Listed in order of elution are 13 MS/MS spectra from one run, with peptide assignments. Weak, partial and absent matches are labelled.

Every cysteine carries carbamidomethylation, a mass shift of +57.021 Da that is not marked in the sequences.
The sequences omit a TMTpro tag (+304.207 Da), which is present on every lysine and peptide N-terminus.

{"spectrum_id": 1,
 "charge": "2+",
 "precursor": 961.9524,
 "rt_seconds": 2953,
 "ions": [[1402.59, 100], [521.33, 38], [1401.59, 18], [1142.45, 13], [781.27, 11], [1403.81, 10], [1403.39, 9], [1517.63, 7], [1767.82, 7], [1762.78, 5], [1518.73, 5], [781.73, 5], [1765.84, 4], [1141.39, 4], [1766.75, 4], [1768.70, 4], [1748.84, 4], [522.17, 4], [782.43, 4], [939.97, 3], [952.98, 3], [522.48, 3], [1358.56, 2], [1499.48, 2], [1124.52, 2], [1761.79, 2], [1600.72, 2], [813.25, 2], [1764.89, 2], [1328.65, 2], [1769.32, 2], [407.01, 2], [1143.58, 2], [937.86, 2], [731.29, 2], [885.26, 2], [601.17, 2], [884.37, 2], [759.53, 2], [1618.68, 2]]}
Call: TDPYPCASTGYTER at M+1
Probability correct: 99%
Bonds covered: 5 of 13
Neutral mass: 1921.890 Da (M+1 peak)
Residues whose order the peaks leave open: T1-D2, P3-Y4, P5-A7, S8-Y11, E13-R14
Ion assignments: 521.33 = b2, 522.17 = b2 isotope, 781.27 = b4, 813.25 = y7, 1124.52 = y10-NH3, 1141.39 = y10, 1401.59 = y12, 1517.63 = b11, 1518.73 = b11 isotope, 1600.72 = b12-H2O, 1618.68 = b12

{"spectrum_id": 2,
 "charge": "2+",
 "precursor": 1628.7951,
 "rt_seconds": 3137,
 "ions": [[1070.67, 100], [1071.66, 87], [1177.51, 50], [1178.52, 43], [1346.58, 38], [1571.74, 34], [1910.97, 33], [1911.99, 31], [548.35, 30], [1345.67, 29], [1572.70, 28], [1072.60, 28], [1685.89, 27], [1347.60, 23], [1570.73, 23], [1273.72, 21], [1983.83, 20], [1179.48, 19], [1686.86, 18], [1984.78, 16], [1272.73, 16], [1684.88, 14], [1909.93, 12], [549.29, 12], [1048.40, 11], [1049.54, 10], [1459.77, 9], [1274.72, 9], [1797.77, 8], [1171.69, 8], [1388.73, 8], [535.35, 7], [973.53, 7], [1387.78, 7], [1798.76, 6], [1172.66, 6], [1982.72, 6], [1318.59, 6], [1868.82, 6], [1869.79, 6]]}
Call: DDCPQQEPAPQPEADTTPPQAEPK at M+2
Probability correct: 90%
Bonds covered: 11 of 23
Neutral mass: 3255.576 Da (M+2 peak)
Residues whose order the peaks leave open: D1-D2, C3-Q6, P8-A9, P10-Q11, P12-A14, P19-E22, P23-K24
Ion assignments: 535.35 = b2, 548.35 = y2, 549.29 = y2 isotope, 973.53 = y6, 1048.40 = b6, 1070.67 = y7, 1171.69 = y8, 1172.66 = y8 isotope, 1177.51 = b7, 1178.52 = b7 isotope, 1272.73 = y9, 1345.67 = b9, 1387.78 = y10, 1570.73 = b11, 1684.88 = y13, 1909.93 = y15, 1982.72 = b15

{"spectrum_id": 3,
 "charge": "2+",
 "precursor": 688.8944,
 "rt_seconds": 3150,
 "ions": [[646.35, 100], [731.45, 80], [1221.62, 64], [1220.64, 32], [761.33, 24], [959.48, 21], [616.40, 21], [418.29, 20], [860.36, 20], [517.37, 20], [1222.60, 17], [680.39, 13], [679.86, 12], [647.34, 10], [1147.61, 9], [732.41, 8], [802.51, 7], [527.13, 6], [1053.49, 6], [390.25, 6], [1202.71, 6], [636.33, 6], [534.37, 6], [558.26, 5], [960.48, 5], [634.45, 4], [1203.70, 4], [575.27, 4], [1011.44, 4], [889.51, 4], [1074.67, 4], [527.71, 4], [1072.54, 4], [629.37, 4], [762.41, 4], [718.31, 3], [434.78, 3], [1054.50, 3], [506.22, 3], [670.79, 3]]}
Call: LVVDASGQQR
Probability correct: 99%
Bonds covered: 8 of 9
Neutral mass: 1375.774 Da
Termini: one end was not made by the enzyme
Residues whose order the peaks leave open: G7-Q8
Ion assignments: 390.25 = a1, 418.29 = b1, 517.37 = b2, 558.26 = y5-NH3, 575.27 = y5, 616.40 = b3, 629.37 = y6-NH3, 646.35 = y6, 647.34 = y6 isotope, 679.86 = parent-H2O^2, 731.45 = b4, 732.41 = b4 isotope, 761.33 = y7, 762.41 = y7 isotope, 802.51 = b5, 860.36 = y8, 889.51 = b6, 959.48 = y9, 960.48 = y9 isotope, 1074.67 = b8, 1202.71 = b9, 1203.70 = b9 isotope

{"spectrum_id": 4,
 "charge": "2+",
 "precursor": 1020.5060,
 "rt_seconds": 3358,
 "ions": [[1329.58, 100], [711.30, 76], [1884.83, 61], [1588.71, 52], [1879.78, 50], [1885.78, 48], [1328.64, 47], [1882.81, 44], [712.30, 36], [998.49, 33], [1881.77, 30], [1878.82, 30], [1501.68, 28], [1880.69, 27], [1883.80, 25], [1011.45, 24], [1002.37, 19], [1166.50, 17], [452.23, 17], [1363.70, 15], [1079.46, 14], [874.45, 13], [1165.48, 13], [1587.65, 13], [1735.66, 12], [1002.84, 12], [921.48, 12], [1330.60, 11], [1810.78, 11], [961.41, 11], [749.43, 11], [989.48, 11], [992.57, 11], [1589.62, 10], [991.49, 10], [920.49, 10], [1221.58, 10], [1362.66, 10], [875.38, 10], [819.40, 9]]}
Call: FSGDYSSATAATATGTAR at M+1
Probability correct: 90%
Bonds covered: 8 of 17
Neutral mass: 2038.997 Da (M+1 peak)
Residues whose order the peaks leave open: S2-D4, T12-R18
Ion assignments: 452.23 = b1, 711.30 = b4, 712.30 = b4 isotope, 819.40 = y9, 874.45 = b5, 875.38 = b5 isotope, 920.49 = y10, 961.41 = b6, 991.49 = y11, 1165.48 = y13, 1328.64 = y14, 1362.66 = b11, 1587.65 = y17

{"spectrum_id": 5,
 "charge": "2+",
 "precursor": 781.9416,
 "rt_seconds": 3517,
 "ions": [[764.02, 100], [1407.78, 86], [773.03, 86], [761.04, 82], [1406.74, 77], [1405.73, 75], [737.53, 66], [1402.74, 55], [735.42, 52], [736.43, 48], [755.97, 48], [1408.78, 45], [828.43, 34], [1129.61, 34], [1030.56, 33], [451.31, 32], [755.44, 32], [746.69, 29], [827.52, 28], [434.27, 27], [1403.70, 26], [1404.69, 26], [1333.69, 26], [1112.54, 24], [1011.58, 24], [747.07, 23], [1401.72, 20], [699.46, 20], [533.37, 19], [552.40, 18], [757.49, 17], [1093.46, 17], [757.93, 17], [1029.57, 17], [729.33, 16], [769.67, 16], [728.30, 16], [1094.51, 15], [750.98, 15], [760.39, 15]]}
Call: EVSDQFTK at M+1
Probability correct: 95%
Bonds covered: 6 of 7
Neutral mass: 1561.869 Da (M+1 peak)
Residues whose order the peaks leave open: S3-D4
Ion assignments: 434.27 = b1, 451.31 = y1, 533.37 = b2, 552.40 = y2, 699.46 = y3, 735.42 = b4, 827.52 = y4, 1011.58 = y6-H2O, 1029.57 = y6, 1093.46 = b7-H2O

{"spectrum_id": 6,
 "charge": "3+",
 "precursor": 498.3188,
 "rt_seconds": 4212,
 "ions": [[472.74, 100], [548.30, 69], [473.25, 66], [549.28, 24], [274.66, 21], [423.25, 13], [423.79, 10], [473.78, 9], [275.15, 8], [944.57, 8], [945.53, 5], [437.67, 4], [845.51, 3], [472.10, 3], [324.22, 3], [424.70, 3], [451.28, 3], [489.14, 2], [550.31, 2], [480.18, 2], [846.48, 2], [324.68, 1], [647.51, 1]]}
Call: AGGELLVPK at M+1
Probability correct: 99%
Bonds covered: 3 of 8
Neutral mass: 1491.935 Da (M+1 peak)
Residues whose order the peaks leave open: A1-L6
Ion assignments: 274.66 = y2^2, 324.22 = y3^2, 423.25 = b6^2, 451.28 = y1, 472.74 = b7^2, 548.30 = y2, 549.28 = y2 isotope, 647.51 = y3, 845.51 = b6, 846.48 = b6 isotope, 944.57 = b7, 945.53 = b7 isotope

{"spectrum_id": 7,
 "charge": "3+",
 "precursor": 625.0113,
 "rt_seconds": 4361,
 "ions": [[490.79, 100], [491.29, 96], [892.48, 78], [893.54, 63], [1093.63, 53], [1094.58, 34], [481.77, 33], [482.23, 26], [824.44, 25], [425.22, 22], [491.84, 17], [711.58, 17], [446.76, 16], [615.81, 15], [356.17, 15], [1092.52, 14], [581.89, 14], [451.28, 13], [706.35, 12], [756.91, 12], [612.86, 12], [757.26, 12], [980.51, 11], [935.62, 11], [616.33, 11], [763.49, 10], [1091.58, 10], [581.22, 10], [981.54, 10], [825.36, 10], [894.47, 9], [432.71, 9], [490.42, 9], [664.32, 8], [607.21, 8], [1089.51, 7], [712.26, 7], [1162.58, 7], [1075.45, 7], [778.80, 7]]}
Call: SIGSGWPDGPYK at M+1
Probability correct: 70%
Neutral mass: 1872.012 Da (M+1 peak)
Ion assignments: 356.17 = y3^2, 446.76 = b6^2, 451.28 = y1, 481.77 = y6-H2O^2, 490.79 = y6^2, 581.22 = b9^2, 706.35 = b5, 711.58 = b11^2, 892.48 = b6, 980.51 = y6

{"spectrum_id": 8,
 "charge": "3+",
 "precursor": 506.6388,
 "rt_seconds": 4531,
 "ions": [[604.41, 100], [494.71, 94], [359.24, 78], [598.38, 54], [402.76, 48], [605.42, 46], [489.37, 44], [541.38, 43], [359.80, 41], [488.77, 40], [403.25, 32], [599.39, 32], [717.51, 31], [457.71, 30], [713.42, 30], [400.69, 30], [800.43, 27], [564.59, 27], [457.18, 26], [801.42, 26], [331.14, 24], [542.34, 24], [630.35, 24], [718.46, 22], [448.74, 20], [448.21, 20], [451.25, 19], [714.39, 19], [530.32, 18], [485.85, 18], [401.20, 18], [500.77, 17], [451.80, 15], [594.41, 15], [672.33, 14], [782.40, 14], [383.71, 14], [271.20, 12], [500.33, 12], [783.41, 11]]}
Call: SLVLSDGPIGVR at M+1
Probability correct: 99%
Bonds covered: 6 of 11
Neutral mass: 1516.895 Da (M+1 peak)
Residues whose order the peaks leave open: S1-V3, P8-I9, G10-R12
Ion assignments: 271.20 = y5^2, 331.14 = y3, 400.69 = y8^2, 451.25 = b6-H2O^2, 457.71 = y9^2, 488.77 = b7^2, 500.33 = parent-H2O^3, 541.38 = y5, 598.38 = y6, 604.41 = b3, 605.42 = b3 isotope, 713.42 = y7, 717.51 = b4, 782.40 = y8-H2O, 800.43 = y8

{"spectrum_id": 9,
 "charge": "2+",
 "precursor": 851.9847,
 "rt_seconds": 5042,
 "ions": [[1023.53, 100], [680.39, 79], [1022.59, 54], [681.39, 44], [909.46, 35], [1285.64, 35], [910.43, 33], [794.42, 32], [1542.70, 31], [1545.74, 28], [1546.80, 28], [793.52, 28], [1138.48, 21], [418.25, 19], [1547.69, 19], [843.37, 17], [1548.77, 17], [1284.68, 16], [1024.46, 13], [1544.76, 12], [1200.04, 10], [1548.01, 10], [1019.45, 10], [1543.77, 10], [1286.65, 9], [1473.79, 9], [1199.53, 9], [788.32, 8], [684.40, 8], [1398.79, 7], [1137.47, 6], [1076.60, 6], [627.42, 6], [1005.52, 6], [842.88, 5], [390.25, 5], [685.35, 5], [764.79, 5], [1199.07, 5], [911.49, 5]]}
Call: LFDLPQGPINQR at M+1
Probability correct: 98%
Bonds covered: 7 of 11
Neutral mass: 1701.955 Da (M+1 peak)
Residues whose order the peaks leave open: P5-Q6, P8-I9, N10-R12
Ion assignments: 390.25 = a1, 418.25 = b1, 627.42 = y5, 680.39 = b3, 681.39 = b3 isotope, 684.40 = y6, 793.52 = b4, 909.46 = y8, 1005.52 = y9-NH3, 1022.59 = y9, 1137.47 = y10, 1284.68 = y11, 1285.64 = b9, 1286.65 = b9 isotope

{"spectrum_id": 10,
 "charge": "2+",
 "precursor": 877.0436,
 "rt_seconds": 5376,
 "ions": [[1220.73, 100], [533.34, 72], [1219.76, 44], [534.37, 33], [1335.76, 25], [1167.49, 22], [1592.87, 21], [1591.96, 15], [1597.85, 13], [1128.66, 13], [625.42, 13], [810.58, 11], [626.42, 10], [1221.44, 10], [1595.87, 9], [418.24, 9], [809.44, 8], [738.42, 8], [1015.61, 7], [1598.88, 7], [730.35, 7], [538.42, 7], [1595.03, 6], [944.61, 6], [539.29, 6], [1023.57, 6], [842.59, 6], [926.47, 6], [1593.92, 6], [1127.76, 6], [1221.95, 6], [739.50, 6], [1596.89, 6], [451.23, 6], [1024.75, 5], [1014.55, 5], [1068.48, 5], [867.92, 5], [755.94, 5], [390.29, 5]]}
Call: LDPVTLALSSK at M+1
Probability correct: 99%
Bonds covered: 8 of 10
Neutral mass: 1752.073 Da (M+1 peak)
Residues whose order the peaks leave open: P3-V4, T5-L6
Ion assignments: 390.29 = a1, 418.24 = b1, 451.23 = y1, 533.34 = b2, 534.37 = b2 isotope, 538.42 = y2, 625.42 = y3, 738.42 = y4, 809.44 = y5, 1014.55 = b7, 1023.57 = y7, 1127.76 = b8, 1219.76 = y9

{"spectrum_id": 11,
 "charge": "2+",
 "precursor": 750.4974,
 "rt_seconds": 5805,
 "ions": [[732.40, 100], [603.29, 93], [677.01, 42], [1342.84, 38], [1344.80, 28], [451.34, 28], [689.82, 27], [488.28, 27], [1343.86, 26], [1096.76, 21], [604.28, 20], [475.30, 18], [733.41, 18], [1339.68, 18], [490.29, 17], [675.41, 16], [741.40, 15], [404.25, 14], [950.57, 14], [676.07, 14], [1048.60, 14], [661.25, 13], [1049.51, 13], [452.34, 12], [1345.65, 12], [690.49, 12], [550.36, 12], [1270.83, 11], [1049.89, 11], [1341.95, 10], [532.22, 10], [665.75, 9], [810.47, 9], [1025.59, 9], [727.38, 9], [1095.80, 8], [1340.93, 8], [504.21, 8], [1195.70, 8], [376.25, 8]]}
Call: VATLFLVK at M+1
Probability correct: 98%
Bonds covered: 5 of 7
Neutral mass: 1498.980 Da (M+1 peak)
Residues whose order the peaks leave open: T3-L4, F5-L6
Ion assignments: 376.25 = a1, 404.25 = b1, 451.34 = y1, 475.30 = b2, 550.36 = y2, 810.47 = y4, 1048.60 = b7, 1095.80 = y7

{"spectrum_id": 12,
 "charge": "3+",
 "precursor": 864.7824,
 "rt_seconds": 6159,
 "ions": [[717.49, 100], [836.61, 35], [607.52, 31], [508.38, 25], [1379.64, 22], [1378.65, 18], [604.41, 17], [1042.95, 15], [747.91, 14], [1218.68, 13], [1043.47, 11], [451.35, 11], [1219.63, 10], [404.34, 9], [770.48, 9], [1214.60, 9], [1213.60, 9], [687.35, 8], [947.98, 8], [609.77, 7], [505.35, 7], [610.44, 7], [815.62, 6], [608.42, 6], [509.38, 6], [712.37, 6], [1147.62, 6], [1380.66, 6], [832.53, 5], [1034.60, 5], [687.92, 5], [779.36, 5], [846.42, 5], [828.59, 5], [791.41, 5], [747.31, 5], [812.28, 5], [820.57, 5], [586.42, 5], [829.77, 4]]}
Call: VEIWSDIACPWCYVGK at M+1
Probability correct: 99%
Bonds covered: 11 of 15
Neutral mass: 2591.325 Da (M+1 peak)
Residues whose order the peaks leave open: E2-W4, P10-C12
Ion assignments: 404.34 = b1, 451.35 = y1, 505.35 = a2, 508.38 = y2, 509.38 = y2 isotope, 607.52 = y3, 608.42 = y3 isotope, 609.77 = b8^2, 687.35 = y8^2, 770.48 = y4, 779.36 = y10^2, 832.53 = b4, 836.61 = y11^2, 1034.60 = b6, 1042.95 = b14^2, 1147.62 = b7, 1213.60 = y7, 1218.68 = b8, 1219.63 = b8 isotope, 1378.65 = b9

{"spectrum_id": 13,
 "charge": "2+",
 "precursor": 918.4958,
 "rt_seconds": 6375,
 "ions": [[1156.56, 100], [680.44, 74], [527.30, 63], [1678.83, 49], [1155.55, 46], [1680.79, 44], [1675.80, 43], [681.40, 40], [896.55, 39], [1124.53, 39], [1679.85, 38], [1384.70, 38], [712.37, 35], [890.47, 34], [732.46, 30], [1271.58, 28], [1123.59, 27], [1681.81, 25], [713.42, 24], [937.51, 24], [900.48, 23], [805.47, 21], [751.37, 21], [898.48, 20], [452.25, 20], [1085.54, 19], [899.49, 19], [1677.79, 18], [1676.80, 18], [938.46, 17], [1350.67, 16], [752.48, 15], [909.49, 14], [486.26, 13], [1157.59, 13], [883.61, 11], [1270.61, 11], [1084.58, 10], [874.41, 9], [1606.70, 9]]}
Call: FLDAWWPELTPR at M+1
Probability correct: 99%
Bonds covered: 7 of 11
Neutral mass: 1834.977 Da (M+1 peak)
Residues whose order the peaks leave open: P7-E8, L9-R12
Ion assignments: 452.25 = b1, 486.26 = y4, 680.44 = b3, 681.40 = b3 isotope, 712.37 = y6, 751.37 = b4, 898.48 = y7, 937.51 = b5, 938.46 = b5 isotope, 1084.58 = y8, 1123.59 = b6, 1155.55 = y9, 1270.61 = y10

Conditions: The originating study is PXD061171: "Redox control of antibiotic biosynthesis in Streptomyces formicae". The sample comes from Streptomyces formicae. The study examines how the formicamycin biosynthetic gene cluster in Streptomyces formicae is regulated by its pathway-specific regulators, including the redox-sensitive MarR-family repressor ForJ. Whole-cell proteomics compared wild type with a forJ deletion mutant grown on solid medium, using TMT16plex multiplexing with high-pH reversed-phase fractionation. Conditions of this sample: material: whole-cell biomass; medium: SFM agar; time: 5 days growth. Digestion protease: trypsin. MS/MS on Orbitrap Eclipse, fragmentation by CID. MS2 resolution: low (0.5 m/z tolerance).